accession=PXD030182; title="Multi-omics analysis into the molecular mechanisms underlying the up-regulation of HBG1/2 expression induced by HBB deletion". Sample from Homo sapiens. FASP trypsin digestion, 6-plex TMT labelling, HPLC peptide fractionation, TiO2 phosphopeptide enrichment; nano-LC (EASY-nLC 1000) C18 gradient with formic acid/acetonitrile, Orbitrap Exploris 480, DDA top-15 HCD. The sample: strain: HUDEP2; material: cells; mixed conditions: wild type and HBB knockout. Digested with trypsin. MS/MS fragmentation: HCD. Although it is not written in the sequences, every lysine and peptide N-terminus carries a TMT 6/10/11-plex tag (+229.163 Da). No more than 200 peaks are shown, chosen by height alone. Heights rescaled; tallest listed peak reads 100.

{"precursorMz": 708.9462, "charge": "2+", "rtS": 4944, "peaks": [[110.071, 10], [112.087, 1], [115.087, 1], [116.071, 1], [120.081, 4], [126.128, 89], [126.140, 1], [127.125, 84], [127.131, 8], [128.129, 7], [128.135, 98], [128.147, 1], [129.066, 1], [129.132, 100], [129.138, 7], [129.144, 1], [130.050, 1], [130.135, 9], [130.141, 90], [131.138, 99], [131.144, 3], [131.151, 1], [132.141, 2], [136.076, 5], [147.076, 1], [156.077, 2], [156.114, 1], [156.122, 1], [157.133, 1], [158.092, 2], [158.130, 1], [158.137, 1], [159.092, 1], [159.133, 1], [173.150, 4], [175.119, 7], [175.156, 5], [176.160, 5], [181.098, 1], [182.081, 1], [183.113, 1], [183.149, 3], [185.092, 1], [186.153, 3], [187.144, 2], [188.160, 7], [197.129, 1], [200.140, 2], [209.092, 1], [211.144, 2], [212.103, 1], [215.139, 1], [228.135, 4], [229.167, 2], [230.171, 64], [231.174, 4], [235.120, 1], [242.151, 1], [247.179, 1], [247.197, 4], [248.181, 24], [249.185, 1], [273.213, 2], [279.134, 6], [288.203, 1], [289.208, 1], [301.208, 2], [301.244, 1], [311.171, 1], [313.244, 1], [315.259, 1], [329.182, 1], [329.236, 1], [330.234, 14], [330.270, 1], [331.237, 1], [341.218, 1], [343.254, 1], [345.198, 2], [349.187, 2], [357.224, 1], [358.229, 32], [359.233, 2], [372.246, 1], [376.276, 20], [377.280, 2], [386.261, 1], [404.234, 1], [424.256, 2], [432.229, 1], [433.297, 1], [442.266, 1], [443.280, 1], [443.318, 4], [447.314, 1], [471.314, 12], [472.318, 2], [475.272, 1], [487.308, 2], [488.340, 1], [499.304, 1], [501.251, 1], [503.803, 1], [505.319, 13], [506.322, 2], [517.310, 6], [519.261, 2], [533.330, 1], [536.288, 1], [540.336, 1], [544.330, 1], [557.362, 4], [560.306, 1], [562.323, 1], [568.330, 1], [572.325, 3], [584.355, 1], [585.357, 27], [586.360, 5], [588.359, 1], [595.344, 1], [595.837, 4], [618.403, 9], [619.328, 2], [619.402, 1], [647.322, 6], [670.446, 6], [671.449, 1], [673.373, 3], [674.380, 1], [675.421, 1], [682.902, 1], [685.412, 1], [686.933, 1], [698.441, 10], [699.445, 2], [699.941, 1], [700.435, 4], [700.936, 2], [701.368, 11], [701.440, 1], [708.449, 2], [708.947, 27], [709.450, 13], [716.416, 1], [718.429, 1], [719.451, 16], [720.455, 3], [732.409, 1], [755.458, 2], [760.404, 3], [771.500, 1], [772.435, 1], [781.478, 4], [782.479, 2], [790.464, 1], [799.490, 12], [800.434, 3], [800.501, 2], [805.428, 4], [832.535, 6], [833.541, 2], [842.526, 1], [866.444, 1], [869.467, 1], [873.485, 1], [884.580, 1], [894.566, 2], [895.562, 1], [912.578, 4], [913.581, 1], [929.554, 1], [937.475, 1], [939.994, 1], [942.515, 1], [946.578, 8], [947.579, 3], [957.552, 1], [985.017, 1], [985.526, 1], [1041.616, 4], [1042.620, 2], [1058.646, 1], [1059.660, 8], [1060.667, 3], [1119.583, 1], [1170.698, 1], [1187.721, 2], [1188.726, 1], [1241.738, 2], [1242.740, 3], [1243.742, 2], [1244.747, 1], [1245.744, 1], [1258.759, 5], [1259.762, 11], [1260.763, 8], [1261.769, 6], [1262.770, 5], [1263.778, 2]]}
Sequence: QLNITIEK [99%]
Modified residues: only the fixed ones
Chemical formula: C58[13C]8H115N13[15N]2O18
Share of listed intensity explained: 77%
Backbone bonds with an ion: 7 of 7
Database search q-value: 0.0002
Protein: Golgin subfamily A member 2 (GOLGA2, Q08379)
Location: 179-186
Taxon: Homo sapiens
Residues the ladder does not order: none
Marked peaks: y1 +K 376.276 | y2 +E 505.319 | y3 +I 618.403 | y4 +T 719.451 | y5 +I 832.535 | y6 +N 946.578 | y7 +L 1059.660 | b1 +Q 358.229 | b2 +L 471.314 | b3 +N 585.357 | b4 +I 698.441 | b5 +T 799.490 | b6 +I 912.578 | b7 +E 1041.616 | y2-18 487.308 | y4-18 701.440 | y6-17 929.554 | b3-17 568.330 | b5-18 781.478 | b6-18 894.566 | a1 330.234 | a2 443.318 | a3 557.362 | a4 670.446 | a6 884.580 | precursor-17^2 700.435 | precursor^2 708.947 | int. IT-28 187.144 | int. IT-18 197.129 | int. LN-28 200.140 | int. IT 215.139 | int. LN 228.135 | int. NIT-18 311.171 | int. NIT 329.182 | int. LNI 341.218 | int. LNIT 442.266 | tag ion 230.171 | tag reporter 126.128 | tag reporter 127.125 | tag reporter 127.131 | tag reporter 128.129 | tag reporter 128.135 | tag reporter 129.132 | tag reporter 129.138 | tag reporter 129.144 | tag reporter 130.135 | tag reporter 130.141 | tag reporter 131.138 | tag reporter 131.144 | tag reporter 131.151 | tag reporter+i 132.141 | tag ion+i 231.174 | a1+i 331.237 | b1+i 359.233 | y1+i 377.280 | b2+i 472.318 | y2+i 506.322 | b3+i 586.360 | y3+i 619.402 | a4+i 671.449 | b4+i 699.445 | precursor-17^2+i 700.936 | precursor^2+i 709.450 | y4+i 720.455 | b5-18+i 782.479 | y5+i 833.541 | b6-18+i 895.562 | b6+i 913.581 | y6+i 947.579 | b7+i 1042.620 | y7+i 1060.667